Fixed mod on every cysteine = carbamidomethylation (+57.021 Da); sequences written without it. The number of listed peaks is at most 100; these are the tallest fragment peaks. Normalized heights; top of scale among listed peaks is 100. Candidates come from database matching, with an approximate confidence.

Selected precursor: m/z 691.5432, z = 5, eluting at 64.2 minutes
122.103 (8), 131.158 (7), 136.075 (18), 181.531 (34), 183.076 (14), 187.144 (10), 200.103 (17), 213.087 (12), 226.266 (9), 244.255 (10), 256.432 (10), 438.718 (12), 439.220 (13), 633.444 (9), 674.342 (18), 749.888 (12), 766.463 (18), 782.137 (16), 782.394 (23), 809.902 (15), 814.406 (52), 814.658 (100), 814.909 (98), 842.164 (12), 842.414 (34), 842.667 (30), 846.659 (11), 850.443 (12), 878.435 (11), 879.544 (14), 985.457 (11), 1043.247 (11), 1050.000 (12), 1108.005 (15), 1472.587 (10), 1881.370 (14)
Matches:
- AQEEAEAEERRLQEQEELENYIEHVLLR | about even, 60%
Measured neutral mass: 3452.680 Da
Identified fragments:
766.463 → y_6
136.075 → imm. Y
200.103 → b_2
183.076 → b_2-17
879.544 → y_7
985.457 → b_24(3+)

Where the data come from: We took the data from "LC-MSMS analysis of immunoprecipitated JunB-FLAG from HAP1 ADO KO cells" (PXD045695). Organism: Homo sapiens. Sample conditions: strain: HAP1; material: cells; genotype: ADO knockout, transfected with JUNB-FLAG plasmid; health: chronic myelogenous leukemia derived cell line; treatment: non-targeting control siRNA; dose: 25 nM siRNA; medium: IMDM; extract: JUNB-FLAG immunoprecipitation (Flag-Trap), Arg-C digest. Instrument used: Orbitrap Eclipse. Fragmentation used: HCD.